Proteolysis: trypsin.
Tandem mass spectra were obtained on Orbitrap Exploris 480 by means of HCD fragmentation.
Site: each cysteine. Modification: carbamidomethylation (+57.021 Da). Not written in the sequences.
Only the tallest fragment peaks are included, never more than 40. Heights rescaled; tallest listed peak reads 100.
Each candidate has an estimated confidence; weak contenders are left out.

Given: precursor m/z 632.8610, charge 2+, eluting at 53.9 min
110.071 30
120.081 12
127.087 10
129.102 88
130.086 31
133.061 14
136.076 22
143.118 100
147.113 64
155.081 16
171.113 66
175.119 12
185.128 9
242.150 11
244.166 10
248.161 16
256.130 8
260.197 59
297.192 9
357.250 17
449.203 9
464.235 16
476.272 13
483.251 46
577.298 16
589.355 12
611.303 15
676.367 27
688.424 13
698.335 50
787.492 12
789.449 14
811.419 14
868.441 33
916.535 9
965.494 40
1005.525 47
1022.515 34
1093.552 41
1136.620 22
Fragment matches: -
Peptide candidates: unknown